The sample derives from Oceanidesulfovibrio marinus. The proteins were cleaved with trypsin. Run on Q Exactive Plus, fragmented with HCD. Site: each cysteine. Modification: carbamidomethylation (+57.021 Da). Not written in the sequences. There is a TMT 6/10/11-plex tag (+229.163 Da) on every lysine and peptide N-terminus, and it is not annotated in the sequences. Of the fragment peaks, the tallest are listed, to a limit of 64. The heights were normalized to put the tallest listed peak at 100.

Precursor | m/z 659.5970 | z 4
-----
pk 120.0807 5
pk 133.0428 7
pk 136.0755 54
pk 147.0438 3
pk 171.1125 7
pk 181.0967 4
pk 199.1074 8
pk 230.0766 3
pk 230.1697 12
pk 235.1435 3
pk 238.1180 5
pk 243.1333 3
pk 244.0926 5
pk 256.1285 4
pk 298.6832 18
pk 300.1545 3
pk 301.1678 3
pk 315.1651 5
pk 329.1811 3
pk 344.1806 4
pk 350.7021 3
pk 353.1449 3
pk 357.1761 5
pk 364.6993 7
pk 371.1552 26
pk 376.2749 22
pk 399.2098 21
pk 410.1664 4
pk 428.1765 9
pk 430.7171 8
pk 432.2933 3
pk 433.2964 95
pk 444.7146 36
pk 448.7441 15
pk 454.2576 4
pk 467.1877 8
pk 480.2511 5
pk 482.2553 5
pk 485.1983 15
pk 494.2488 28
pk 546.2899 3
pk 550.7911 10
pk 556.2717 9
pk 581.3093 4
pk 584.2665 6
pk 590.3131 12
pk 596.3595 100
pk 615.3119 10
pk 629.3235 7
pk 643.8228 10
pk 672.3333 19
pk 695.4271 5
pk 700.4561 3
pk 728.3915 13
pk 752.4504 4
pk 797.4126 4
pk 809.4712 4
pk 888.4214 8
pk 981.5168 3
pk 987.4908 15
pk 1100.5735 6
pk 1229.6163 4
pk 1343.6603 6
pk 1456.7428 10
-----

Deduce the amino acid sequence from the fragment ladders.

Precursor (4+) at m/z 659.5970: neutral mass 2634.359 Da.

The y ladder begins at 19.018 (water plus a proton) and is read from the C-terminus:
y1 376.2749: +357.2571 = K(+229.16)
y2 433.2964: +57.0215 = G
y3 596.3595: +163.0631 = Y
y4 695.4271: +99.0676 = V
y5 752.4504: +57.0233 = G
y6 809.4712: +57.0208 = G
y8 981.5168: +172.0456 = tentatively D + G, order unknown
Spacing between the final y ion and MH+: 1653.85 = an unassigned stretch

From the N-terminus, the b series, with one proton (1.007) as its origin:
b2 482.2553: +481.2480 = tentatively D + H, after taking off the terminal +229.16, order unknown
b3 629.3235: +147.0682 = F
b4 728.3915: +99.0680 = V
b5 888.4214: +160.0299 = C(+57.02)
b6 987.4908: +99.0694 = V
b7 1100.5735: +113.0827 = L/I
b8 1229.6163: +129.0428 = E
b 1343.6603: +114.0440 = perhaps N, or G + G
b 1456.7428: +113.0825 = L/I

Across the two ladders, b 1456.7428 to the complement of y 981.5168: 198.11 = tentatively P + T, order unknown

Putting the steps together: [481.2480]FVCVLE[114.0440]L[198.11][172.0456]GGVYGK. This is not a full sequence. Any L could be I.

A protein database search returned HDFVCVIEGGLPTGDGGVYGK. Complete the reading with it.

The gap of 481.2480 is [TMT6plex]-HD, calculated 481.249.
The gap of 114.0440 is GG, calculated 114.043.
The gap of 198.11 is PT, calculated 198.100.
The gap of 172.0456 is GD, calculated 172.048.
Peptide mass: 2634.352 Da (calculated).

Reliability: 99%
Assigned peaks: 120.0807: immonium F, 133.0428: immonium C(cam), 136.0755: immonium Y, 171.1125: internal GL, 181.0967: internal PT-H2O, 199.1074: internal PT, 230.0766: internal GDG, 230.1697: whole tag, 238.1180: internal PTG-H2O, 243.1333: internal IE, 244.0926: internal EGG, 256.1285: internal PTG, 298.6832: y3²⁺, 300.1545: internal IEG, 315.1651: b3²⁺, 357.1761: internal IEGG, 364.6993: b4²⁺, 371.1552: internal PTGD, 376.2749: y1, 428.1765: internal PTGDG, 433.2964: y2, 444.7146: b5²⁺, 454.2576: a2, 482.2553: b2, 485.1983: internal PTGDGG, 494.2488: b6²⁺, 550.7911: b7²⁺, 581.3093: y10-H2O²⁺, 590.3131: y10²⁺, 596.3595: y3, 615.3119: b8²⁺, 629.3235: b3, 643.8228: b9²⁺, 672.3333: b10²⁺, 695.4271: y4, 728.3915: b4, 752.4504: y5, 809.4712: y6, 888.4214: b5, 981.5168: y8, 987.4908: b6, 1100.5735: b7, 1229.6163: b8, 1343.6603: b10, 1456.7428: b11